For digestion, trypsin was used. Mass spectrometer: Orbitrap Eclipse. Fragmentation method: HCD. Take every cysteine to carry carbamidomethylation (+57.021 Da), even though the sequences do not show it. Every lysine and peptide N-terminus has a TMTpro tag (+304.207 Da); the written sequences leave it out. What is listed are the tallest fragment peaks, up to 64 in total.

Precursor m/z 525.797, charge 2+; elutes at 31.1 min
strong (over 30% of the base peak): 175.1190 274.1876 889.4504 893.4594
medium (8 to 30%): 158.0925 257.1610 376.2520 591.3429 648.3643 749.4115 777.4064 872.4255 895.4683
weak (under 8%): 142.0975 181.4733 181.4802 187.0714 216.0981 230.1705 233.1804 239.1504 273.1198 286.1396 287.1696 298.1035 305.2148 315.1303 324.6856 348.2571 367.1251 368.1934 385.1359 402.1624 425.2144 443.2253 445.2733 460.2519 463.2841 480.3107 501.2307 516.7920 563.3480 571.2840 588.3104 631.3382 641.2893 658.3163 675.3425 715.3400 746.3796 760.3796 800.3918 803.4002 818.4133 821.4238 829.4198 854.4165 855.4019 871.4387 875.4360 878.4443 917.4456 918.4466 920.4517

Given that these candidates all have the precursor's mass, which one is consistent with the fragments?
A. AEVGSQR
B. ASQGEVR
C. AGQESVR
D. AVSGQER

The answer is B.

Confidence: near certain
Labelled peaks:
- 158.0925: y(1)-NH3+
- 175.1190: y(1)+
- 187.0714: GE internal
- 216.0981: SQ internal
- 257.1610: y(2)-NH3+
- 273.1198: SQG internal
- 274.1876: y(2)+
- 286.1396: GEV internal
- 305.2148: tag ion
- 315.1303: QGE internal
- 348.2571: a(1)+
- 376.2520: b(1)+
- 402.1624: SQGE internal
- 443.2253: y(4)-NH3+
- 445.2733: b(2)-H2O+
- 460.2519: y(4)+
- 463.2841: b(2)+
- 516.7920: prec-H2O++
- 563.3480: a(3)+
- 571.2840: y(5)-NH3+
- 588.3104: y(5)+
- 591.3429: b(3)+
- 631.3382: b(4)-NH3+
- 648.3643: b(4)+
- 658.3163: y(6)-NH3+
- 675.3425: y(6)+
- 749.4115: a(5)+
- 760.3796: b(5)-NH3+
- 777.4064: b(5)+